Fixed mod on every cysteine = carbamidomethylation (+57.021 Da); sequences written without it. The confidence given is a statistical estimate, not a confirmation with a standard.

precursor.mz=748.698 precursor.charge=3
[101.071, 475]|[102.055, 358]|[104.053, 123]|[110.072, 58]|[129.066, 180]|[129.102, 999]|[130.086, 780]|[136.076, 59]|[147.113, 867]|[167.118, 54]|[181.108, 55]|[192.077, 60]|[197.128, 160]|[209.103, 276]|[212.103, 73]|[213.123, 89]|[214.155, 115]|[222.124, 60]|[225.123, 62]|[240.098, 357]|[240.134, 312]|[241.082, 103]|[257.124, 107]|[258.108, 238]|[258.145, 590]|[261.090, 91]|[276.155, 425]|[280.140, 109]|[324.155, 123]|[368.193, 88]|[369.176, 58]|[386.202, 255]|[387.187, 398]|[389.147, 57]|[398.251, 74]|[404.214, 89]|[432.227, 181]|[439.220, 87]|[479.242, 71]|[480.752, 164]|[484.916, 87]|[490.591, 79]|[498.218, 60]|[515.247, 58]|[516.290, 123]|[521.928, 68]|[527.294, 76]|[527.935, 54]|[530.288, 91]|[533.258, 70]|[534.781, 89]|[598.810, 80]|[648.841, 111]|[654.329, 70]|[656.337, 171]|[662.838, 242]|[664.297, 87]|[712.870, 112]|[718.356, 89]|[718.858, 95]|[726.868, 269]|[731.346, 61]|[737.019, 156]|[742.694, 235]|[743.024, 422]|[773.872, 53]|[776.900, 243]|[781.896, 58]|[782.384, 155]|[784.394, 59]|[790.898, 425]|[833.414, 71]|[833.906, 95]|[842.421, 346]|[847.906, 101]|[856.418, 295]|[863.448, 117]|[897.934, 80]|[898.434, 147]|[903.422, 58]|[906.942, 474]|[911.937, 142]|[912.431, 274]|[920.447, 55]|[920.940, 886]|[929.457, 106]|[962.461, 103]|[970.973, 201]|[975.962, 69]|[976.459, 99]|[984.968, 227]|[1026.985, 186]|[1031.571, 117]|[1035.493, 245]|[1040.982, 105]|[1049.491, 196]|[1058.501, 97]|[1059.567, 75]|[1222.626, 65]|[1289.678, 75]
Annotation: 101.071 -> a1, 102.055 -> imm. E, 104.053 -> imm. M, 129.102 -> y1-H2O, 130.086 -> y1-NH3, 147.113 -> y1, 214.155 -> a2, 225.123 -> b2-NH3, 240.098 -> internal EQ-H2O, 257.124 -> internal QQ, 258.108 -> internal EQ, 258.145 -> y2-H2O, 261.090 -> internal ME, 276.155 -> y2, 386.202 -> y3-H2O, 387.187 -> y3-NH3, 389.147 -> internal QME, 398.251 -> b3, 404.214 -> y3, 515.247 -> y4-H2O, 527.294 -> b4, 533.258 -> y4, 534.781 -> b8(2+), 598.810 -> b9(2+), 654.329 -> b10-NH3(2+), 656.337 -> b5, 662.838 -> b10(2+), 664.297 -> y5, 718.356 -> b11-NH3(2+), 718.858 -> b11-NH3(2+)+i, 726.868 -> b11(2+), 742.694 -> prec-H2O(3+), 743.024 -> prec-NH3(3+), 781.896 -> b12-H2O(2+), 782.384 -> b12-NH3(2+), 784.394 -> b6, 790.898 -> b12(2+), 847.906 -> b13-NH3(2+), 856.418 -> b13(2+), 911.937 -> b14-H2O(2+), 912.431 -> b14-NH3(2+), 920.940 -> b14(2+), 975.962 -> b15-H2O(2+), 976.459 -> b15-NH3(2+), 984.968 -> b15(2+), 1040.982 -> b16-NH3(2+), 1049.491 -> b16(2+)
Top hit: QLREEQQRQQQQMEQEK, probability 0.99
Modified residues: none; Molecular formula: C89H150N32O34S; Cleavages seen: 13 of 16; Protein: Plectin (Plec, Q9QXS1); Neutral mass: 2243.072 Da

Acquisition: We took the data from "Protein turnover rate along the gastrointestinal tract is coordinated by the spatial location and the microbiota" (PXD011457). Sample species: Mus musculus. Recorded for this sample: treatment: germ-free. Proteolysis was carried out with trypsin. Precursors were fragmented using HCD.